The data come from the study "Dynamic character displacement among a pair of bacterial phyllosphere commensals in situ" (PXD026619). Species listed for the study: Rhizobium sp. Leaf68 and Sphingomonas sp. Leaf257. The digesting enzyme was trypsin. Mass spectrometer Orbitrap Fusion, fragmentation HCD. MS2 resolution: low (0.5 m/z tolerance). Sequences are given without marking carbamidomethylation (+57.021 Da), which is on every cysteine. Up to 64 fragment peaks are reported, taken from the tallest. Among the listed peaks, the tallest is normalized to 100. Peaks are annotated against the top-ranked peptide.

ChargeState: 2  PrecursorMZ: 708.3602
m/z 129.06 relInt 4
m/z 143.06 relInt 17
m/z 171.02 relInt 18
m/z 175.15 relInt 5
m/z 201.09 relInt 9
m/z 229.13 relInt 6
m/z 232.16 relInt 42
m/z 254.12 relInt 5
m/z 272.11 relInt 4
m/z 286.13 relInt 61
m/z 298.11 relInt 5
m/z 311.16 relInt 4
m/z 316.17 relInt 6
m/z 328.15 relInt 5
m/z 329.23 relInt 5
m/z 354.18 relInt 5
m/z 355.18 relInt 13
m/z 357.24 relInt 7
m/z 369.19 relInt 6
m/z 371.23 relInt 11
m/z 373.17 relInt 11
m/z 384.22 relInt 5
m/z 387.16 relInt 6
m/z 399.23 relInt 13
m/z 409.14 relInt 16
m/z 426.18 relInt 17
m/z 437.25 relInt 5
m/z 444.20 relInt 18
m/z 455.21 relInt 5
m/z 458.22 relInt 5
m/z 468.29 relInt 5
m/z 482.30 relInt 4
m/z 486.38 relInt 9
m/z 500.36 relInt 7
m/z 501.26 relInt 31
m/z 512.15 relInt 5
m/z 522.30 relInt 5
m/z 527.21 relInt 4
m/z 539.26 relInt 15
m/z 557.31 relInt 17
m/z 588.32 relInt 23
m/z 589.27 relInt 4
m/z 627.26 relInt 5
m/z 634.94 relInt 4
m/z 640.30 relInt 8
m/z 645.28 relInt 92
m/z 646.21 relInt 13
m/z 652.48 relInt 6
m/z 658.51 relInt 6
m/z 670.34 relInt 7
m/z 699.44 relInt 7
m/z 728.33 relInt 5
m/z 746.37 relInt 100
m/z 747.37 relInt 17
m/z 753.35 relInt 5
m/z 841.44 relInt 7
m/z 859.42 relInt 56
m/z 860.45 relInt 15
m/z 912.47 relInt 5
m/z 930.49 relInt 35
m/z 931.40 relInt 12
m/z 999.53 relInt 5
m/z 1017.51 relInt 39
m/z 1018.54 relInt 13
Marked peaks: y1 at 175.15, y2 at 232.16, y4 at 444.20, y5 at 501.26, y6 at 588.32, y7 at 645.28, y8 at 746.37, y9 at 859.42, y10 at 930.49, y11 at 1017.51, b2 at 171.02, b3 at 286.13, b4 at 399.23, b5 at 486.38, b6 at 557.31, b7 at 670.34, y4-H2O at 426.18, y7-H2O at 627.26, y8-H2O at 728.33, y9-H2O at 841.44, y10-H2O at 912.47, y11-H2O at 999.53, b5-H2O at 468.29, b6-H2O at 539.26, b7-H2O at 652.48, b8-H2O at 753.35, a2 at 143.06, a4 at 371.23, a5 at 458.22, prec-H2O²⁺ at 699.44, y6 13C at 589.27, y7 13C at 646.21, y8 13C at 747.37, y9 13C at 860.45, y10 13C at 931.40, y11 13C at 1018.54
Sequence: GLDLSALTGSGPN[Deamidated]GR
Confidence: 0.98
Modifications: deamidation on N13
Formula: C58H98N18O23
Mass error: +0.4 ppm
Intensity explained: 81%
Bond coverage: 12 of 14
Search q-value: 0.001
Precursor neutral mass: 1414.706 Da
Order taken from the database: G1-L2, P12-N13